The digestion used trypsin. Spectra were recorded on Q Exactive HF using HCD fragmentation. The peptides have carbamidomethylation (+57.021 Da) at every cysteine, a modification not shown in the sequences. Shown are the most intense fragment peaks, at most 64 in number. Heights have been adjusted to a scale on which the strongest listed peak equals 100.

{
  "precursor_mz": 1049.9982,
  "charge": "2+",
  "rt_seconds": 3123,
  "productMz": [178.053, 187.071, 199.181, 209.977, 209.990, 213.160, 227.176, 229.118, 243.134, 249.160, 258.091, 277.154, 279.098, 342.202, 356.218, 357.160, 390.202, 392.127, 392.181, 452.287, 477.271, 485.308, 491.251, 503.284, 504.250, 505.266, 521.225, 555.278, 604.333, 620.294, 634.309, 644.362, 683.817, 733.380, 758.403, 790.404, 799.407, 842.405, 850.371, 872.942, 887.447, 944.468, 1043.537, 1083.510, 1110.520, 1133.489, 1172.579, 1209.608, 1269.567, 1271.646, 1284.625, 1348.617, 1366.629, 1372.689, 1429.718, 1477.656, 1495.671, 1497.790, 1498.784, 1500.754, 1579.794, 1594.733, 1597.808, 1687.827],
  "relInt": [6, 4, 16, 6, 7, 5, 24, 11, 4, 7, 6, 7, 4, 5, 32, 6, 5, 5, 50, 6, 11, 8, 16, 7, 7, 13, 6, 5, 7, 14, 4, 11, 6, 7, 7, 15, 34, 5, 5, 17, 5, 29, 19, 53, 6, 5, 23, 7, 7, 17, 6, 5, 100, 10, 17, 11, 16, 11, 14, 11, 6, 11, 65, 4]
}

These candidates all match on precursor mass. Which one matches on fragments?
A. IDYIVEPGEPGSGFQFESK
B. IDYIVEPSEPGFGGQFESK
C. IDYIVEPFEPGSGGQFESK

Option A, IDYIVEPGEPGSGFQFESK. Number of matched b and y ions: 13 for A, 10 for B and 10 for C.

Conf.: almost certain
Explained peaks: 842.405: y_7, 1083.510: y_10, 1269.567: y_12, 1366.629: y_13, 683.817: y_13^2+, 1495.671: y_14, 1594.733: y_15, 229.118: b_2, 392.181: b_3, 505.266: b_4, 604.333: b_5, 733.380: b_6, 887.447: b_8, 1348.617: y_13-H2O, 1477.656: y_14-H2O, 477.271: a_4, 342.202: internal-IVE, 491.251: internal-DYIV